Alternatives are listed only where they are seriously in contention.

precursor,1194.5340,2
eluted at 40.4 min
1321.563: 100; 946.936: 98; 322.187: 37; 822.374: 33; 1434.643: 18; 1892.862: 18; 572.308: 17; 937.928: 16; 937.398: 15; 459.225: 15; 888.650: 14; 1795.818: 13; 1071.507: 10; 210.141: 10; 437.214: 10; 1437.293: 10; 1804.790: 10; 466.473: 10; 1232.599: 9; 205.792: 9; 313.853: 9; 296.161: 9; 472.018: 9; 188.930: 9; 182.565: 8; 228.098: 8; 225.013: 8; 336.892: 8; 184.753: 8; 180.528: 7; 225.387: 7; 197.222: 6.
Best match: SGTYSPPTYLPTADDGAAADDFR (confidence 90%)
PTMs: none
Formula: C104H150N26O39
Calculated mass: 2387.0553 Da
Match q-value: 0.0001
Protein: chitin synthase (CTHT_0030060, G0S3N8)
Taxon: Chaetomium thermophilum
Residues whose order the peaks leave open: S1-S5, P7-Y9, P11-D14, G16-D20, F22-R23
Annotated peaks: 228.098 = b3-H2O; 296.161 = PPT internal; 322.187 = y2; 437.214 = y3; 459.225 = PPTY internal; 572.308 = PPTYL internal; 822.374 = y8; 937.398 = y9; 937.928 = y18-H2O++; 946.936 = y18++; 1321.563 = y13; 1434.643 = y14; 1795.818 = y17; 1892.862 = y18

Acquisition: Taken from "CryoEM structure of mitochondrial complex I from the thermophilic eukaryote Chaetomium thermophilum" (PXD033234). Taxon: Thermochaetoides thermophila. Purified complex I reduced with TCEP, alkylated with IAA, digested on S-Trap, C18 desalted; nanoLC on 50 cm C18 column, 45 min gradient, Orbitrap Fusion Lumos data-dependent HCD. Sample conditions: material: purified mitochondrial complex I. Peptides were produced with trypsin as the protease. Instrument: Orbitrap Fusion Lumos (fragmentation by HCD).